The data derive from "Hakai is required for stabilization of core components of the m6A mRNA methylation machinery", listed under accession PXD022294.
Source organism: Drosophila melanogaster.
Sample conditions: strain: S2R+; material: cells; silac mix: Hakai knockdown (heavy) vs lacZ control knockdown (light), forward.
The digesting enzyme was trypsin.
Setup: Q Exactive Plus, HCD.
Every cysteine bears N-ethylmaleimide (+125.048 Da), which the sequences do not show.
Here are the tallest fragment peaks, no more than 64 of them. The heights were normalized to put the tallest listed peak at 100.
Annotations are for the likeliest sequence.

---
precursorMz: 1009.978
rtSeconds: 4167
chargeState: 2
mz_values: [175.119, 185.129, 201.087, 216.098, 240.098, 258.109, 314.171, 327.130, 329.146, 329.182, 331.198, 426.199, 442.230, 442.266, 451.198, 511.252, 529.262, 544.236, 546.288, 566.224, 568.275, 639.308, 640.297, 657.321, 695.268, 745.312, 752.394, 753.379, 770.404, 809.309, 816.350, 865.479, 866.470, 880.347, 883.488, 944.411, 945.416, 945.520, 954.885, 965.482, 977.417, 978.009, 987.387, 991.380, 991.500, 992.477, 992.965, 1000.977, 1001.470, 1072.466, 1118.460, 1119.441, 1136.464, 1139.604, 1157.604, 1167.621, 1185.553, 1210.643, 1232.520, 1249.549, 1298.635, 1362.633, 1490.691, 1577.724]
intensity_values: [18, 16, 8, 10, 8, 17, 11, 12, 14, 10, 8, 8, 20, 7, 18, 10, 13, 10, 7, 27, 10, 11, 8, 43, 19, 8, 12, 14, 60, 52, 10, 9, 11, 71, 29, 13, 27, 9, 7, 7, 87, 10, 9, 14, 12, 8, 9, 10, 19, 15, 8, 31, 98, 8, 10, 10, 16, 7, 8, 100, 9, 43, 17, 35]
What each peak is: [(175.119, "y1"), (185.129, "b2"), (201.087, "int AE"), (216.098, "int QS"), (240.098, "int EQ-18"), (258.109, "int EQ"), (314.171, "b3"), (329.146, "int AEQ"), (329.182, "int SQL"), (442.230, "b4"), (442.266, "int SQLL"), (451.198, "y3"), (511.252, "b5-18"), (529.262, "b5"), (566.224, "y4"), (639.308, "b6-18"), (640.297, "b6-17"), (657.321, "b6"), (695.268, "y5"), (745.312, "y6-64"), (752.394, "b7-18"), (753.379, "b7-17"), (770.404, "b7"), (809.309, "y6"), (816.350, "y7-64"), (865.479, "b8-18"), (866.470, "b8-17"), (880.347, "y7"), (883.488, "b8"), (944.411, "y8-64"), (991.380, "y8-17"), (1000.977, "precursor-18^2+"), (1001.470, "precursor-17^2+"), (1072.466, "y9-64"), (1118.460, "y9-18"), (1119.441, "y9-17"), (1136.464, "y9"), (1139.604, "b10"), (1185.553, "y10-64"), (1210.643, "b11"), (1232.520, "y10-17"), (1249.549, "y10"), (1298.635, "y11-64"), (1362.633, "y11"), (1490.691, "y12"), (1577.724, "y13")]
Best hit: IAEQSQLLQQANEDM[+15.9949]ER 99%
Mods: oxidation on M15 | Calculated monoisotopic mass: 2017.9375 Da | Intensity explained: 80% | Backbone bonds with an ion: 13 of 16 | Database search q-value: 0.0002 | Protein: type I protein arginine methyltransferase (Art3, Q9VFB3) | Protein positions: 156-172 | Organism: Drosophila melanogaster | Precursor neutral mass: 2017.941 Da | Stretches of unproven order: I1-A2, M15-E16